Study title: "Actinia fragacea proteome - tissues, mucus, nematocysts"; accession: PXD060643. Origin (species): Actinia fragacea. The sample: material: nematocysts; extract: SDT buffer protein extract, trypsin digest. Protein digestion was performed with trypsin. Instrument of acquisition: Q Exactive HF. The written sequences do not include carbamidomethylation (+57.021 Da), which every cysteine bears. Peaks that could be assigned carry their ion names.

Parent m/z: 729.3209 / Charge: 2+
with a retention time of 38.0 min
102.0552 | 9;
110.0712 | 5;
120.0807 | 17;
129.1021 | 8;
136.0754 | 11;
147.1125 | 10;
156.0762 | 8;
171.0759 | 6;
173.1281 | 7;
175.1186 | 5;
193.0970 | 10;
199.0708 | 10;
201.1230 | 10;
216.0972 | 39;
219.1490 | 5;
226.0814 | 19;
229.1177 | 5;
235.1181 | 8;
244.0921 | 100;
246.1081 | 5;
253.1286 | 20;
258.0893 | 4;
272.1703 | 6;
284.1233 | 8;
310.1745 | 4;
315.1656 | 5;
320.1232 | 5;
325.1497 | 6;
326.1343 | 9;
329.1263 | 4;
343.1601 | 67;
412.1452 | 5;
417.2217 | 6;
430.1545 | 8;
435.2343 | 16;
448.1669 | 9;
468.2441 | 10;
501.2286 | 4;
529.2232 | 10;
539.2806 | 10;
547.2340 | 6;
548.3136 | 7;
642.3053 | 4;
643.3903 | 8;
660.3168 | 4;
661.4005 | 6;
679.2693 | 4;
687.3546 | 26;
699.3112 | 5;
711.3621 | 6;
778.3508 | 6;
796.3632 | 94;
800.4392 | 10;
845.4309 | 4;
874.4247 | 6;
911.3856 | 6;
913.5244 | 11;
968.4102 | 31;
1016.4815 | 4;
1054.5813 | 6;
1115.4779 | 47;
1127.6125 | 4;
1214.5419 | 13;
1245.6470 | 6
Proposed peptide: no reliable match
Measured neutral mass: 1456.627 Da